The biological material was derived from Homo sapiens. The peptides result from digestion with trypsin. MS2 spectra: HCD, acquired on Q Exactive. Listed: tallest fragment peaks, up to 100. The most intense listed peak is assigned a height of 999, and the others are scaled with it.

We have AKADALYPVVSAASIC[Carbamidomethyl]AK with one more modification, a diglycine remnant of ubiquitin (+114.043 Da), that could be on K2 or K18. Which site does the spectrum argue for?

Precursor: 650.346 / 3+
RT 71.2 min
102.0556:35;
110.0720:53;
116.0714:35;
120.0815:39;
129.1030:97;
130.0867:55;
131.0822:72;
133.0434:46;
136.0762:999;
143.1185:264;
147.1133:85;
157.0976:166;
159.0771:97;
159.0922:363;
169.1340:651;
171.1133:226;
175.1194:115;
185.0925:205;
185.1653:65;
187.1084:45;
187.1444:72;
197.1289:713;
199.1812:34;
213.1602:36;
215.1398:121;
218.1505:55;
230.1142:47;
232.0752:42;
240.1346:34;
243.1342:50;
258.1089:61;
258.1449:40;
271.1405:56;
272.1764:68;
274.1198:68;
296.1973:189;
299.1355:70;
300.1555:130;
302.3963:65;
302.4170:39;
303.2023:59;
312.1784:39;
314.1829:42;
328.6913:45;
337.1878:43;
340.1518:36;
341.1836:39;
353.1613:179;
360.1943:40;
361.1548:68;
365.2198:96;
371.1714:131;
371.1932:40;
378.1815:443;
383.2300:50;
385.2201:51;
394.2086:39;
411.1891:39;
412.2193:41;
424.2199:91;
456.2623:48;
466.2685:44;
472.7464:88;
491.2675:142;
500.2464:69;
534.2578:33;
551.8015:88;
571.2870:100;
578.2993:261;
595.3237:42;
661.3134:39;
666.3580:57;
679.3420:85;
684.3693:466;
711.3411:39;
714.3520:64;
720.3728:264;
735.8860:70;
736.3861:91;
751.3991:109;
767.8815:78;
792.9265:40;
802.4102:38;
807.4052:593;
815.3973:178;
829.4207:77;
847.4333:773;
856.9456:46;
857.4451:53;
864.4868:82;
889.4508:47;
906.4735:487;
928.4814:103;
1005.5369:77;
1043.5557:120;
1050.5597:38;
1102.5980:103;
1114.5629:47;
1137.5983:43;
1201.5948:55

There is a fit between y8 at 807.4052, b7 at 847.4333 and y9 at 906.4735 and K2, and none between y8 at 807.4052, b7 at 847.4333 and y9 at 906.4735 and K18. The modification is placed on K2, which gives AK[GG]ADALYPVVSAASIC[Carbamidomethyl]AK.

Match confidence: confident
Assigned peaks:
136.0762	imm(Y)
847.4333	b7
197.1289	int PV
169.1340	int PV-CO
807.4052	y8
906.4735	y9
684.3693	b6
378.1815	y3
720.3728	y7
578.2993	y5
296.1973	int PVV
491.2675	y4
300.1555	int DAL
1043.5557	b9
1102.5980	y11
571.2870	b5
159.0771	int SA
129.1030	y1-H2O
424.2199	b7^2
472.7464	b8^2
551.8015	y11^2
147.1133	y1
829.4207	b7-H2O
1005.5369	y10
131.0822	int SA-CO
500.2464	b4
361.1548	y3-NH3
258.1089	int ADA
666.3580	b6-H2O
218.1505	y2
130.0867	y1-NH3
857.4451	b16-H2O^2
385.2201	b3
383.2300	int PVVS
230.1142	int SAA
889.4508	y9-NH3
133.0434	imm(C(cam))
187.1084	int VS
314.1829	b2
232.0752	int C[Carbamidomethyl]A
371.1932	int ADAL
258.1449	int VSA
360.1943	int YPV
240.1346	int VSA-H2O